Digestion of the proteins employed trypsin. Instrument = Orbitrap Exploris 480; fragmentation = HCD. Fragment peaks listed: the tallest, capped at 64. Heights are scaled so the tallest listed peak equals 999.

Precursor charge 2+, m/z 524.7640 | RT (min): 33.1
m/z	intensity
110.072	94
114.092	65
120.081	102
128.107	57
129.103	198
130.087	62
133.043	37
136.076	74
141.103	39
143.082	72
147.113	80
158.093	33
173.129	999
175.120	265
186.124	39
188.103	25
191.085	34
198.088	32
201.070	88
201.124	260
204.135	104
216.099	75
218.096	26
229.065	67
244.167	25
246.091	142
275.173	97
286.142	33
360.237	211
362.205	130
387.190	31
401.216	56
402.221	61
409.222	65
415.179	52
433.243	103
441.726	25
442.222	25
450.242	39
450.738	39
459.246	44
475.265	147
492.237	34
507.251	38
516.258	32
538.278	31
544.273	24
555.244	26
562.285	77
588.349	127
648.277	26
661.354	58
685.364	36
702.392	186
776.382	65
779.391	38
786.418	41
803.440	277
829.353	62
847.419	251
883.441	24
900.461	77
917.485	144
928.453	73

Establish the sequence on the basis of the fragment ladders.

The neutral mass calculated from the precursor m/z 524.7640 and charge 2+ is 1047.513 Da.

y series, read from the C-terminus, starting from water plus a proton (19.018):
y1 175.120: +156.102 = R
y3 360.237: +185.117 = possibly G + K
y4 475.265: +115.028 = D
y5 588.349: +113.084 = L/I
y6 702.392: +114.043 = N
y7 803.440: +101.048 = T
y8 917.485: +114.045 = N
From the last y ion to the intact peptide (MH+): 131.04 = M

These singly charged ions give only part of the sequence: MNTNLD[gap 185.117]R. L = Leu or Ile.

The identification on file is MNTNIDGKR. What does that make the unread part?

185.117: GK, 185.116 by calculation
The peptide's calculated mass is 1047.513 Da.

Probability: 0.99
Annotated peaks:
  158.093 y1-NH3
  175.120 y1
  218.096 a2
  229.065 b2-NH3
  246.091 b2
  286.142 IDG internal
  360.237 y3
  402.221 y7^2+
  450.242 y8-H2O^2+
  459.246 y8^2+
  475.265 y4
  516.258 precursor-NH3^2+
  588.349 y5
  685.364 y6-NH3
  702.392 y6
  786.418 y7-NH3
  803.440 y7
  900.461 y8-NH3
  917.485 y8